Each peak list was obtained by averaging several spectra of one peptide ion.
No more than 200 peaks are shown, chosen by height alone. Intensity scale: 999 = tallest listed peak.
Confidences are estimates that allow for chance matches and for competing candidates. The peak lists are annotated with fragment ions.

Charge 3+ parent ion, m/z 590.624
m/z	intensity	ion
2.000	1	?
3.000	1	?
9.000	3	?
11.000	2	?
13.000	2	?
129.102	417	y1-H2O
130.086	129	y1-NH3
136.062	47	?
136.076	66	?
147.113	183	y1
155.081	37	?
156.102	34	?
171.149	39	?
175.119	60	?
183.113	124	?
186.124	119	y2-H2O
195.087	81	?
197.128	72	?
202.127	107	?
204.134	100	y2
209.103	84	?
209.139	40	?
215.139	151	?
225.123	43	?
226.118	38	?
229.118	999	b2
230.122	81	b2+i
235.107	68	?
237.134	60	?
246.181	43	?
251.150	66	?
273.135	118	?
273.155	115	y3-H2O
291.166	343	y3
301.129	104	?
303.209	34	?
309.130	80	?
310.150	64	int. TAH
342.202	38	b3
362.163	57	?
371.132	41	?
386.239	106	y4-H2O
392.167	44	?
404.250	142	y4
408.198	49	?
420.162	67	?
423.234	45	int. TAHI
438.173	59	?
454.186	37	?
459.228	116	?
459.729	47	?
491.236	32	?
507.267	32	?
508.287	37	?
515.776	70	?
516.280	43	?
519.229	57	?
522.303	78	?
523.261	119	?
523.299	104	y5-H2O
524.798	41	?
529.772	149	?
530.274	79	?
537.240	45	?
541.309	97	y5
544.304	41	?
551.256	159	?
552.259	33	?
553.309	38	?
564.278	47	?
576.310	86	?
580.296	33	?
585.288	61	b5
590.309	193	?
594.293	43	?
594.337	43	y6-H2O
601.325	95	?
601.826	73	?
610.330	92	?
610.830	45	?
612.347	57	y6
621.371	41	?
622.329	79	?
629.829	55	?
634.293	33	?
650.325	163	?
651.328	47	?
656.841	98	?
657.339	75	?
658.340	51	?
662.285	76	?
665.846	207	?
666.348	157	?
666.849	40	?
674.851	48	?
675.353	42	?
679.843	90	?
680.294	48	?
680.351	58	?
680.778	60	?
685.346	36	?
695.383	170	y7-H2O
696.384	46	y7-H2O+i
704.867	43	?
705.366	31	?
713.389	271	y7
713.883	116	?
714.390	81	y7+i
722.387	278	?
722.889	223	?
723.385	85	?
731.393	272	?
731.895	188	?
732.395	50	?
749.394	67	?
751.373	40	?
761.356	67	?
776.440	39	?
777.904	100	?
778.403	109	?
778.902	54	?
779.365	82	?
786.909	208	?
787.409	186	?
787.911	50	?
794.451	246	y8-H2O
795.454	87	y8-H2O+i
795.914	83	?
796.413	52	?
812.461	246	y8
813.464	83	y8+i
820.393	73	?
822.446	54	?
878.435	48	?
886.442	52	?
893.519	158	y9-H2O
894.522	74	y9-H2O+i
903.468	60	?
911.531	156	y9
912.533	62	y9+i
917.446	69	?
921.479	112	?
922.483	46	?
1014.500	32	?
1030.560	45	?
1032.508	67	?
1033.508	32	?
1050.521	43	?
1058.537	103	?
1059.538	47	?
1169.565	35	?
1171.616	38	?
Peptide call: VELENGH(+79.97)VVTAHISGK (secure, 99%)
Modified residues: phosphorylation on H7
Theoretical neutral mass: 1768.8509 Da
Bonds covered: 12 of 15
Protein's organism: Escherichia coli
Stretches of unproven order: V1-E2, E4-N5, G6-H7

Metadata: The sample comes from Escherichia coli. Fragmentation type: HCD.